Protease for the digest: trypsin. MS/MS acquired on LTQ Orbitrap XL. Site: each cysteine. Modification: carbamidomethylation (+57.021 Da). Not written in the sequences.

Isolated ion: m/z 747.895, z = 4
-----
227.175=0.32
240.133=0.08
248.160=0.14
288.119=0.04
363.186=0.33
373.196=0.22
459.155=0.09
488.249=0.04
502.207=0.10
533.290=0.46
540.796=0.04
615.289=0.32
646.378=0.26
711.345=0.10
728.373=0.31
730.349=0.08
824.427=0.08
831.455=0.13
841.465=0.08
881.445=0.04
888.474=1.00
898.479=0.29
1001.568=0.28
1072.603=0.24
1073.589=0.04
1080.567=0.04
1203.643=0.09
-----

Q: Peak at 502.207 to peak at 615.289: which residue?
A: For a gap of 113.082, the match is leucine or isoleucine (L/I), with residue mass 113.084.

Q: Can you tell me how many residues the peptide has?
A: Residue count: 29.

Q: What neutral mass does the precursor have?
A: 2987.551 Da, obtained as 4 × (m/z − 1.00728).

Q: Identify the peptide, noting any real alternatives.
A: ICNNLLLGISMIGVSEAMALGNALGIDTK
Conf.: secure

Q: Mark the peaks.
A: 888.474 = y9, 533.290 = y5, 363.186 = y3, 227.175 = int LL, 615.289 = b5, 728.373 = b6, 898.479 = b8, 1001.568 = y10, 646.378 = y6, 1072.603 = y11, 248.160 = y2, 831.455 = y8, 502.207 = b4, 711.345 = b6-NH3, 1203.643 = y12, 841.465 = b7, 824.427 = b7-NH3, 288.119 = int SEA, 881.445 = b8-NH3

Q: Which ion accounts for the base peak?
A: The signal at m/z 888.474 corresponds to y9, namely the last 9 residues (GNALGIDTK), charge 1+.

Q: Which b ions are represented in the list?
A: b4, b5, b6, b7 and b8.

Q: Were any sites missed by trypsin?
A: Missed cleavages: none.